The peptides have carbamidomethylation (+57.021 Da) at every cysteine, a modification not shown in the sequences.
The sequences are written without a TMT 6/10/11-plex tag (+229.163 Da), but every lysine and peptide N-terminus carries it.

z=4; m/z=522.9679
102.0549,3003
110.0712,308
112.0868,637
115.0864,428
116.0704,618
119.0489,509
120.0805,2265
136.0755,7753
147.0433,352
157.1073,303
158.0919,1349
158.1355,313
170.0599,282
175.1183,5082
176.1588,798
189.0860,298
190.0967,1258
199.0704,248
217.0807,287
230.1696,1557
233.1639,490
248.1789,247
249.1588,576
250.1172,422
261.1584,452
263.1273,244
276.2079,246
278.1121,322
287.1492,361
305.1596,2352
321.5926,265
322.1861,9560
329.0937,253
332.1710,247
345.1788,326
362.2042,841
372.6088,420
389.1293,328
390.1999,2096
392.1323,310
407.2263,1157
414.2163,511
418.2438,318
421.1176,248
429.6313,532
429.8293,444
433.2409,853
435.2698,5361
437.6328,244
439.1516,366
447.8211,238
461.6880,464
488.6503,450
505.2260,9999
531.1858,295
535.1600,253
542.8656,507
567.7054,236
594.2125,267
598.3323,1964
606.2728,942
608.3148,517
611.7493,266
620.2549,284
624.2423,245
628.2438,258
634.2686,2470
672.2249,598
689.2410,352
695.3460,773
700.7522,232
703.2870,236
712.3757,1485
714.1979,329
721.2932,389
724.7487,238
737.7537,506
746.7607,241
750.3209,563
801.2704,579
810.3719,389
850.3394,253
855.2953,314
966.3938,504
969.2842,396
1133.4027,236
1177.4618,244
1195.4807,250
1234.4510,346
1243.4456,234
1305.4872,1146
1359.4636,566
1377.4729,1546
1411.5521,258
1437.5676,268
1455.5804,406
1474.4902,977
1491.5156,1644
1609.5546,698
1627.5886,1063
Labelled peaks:
102.0549 → imm. E
112.0868 → imm. R-NH3
120.0805 → imm. F
136.0755 → imm. Y
157.1073 → y1-H2O
158.0919 → y1-NH3
175.1183 → y1
189.0860 → ES-CO internal
199.0704 → ES-H2O internal
217.0807 → ES internal
230.1696 → intact tag
233.1639 → IF-CO internal
250.1172 → NY-CO internal
261.1584 → IF internal
278.1121 → NY internal
305.1596 → y2-NH3
322.1861 → y2
362.2042 → a1
390.1999 → b1
418.2438 → y3-NH3
435.2698 → y3
505.2260 → b2
598.3323 → y4
606.2728 → a3
611.7493 → y9-NH3 2+
620.2549 → y9 2+
634.2686 → b3
695.3460 → y5-NH3
703.2870 → b4-H2O
712.3757 → y5
721.2932 → b4
850.3394 → b5
966.3938 → y7
1359.4636 → b9-H2O
1377.4729 → b9
1437.5676 → y11-H2O
1455.5804 → y11
1474.4902 → b10-NH3
1491.5156 → b10
Top candidate: CDESESWTDNYIFR, carrying a calcium ion in place of two protons (+37.947 Da) at an undetermined site
Probability: 90%
Competing matches: -
From protein: Uncharacterized protein (NEMVEDRAFT_v1g214879, A7SNB0)

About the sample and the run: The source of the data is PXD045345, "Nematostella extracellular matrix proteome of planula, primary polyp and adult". Source organism: Nematostella vectensis. Proteins were digested with trypsin. The instrument used was Q Exactive.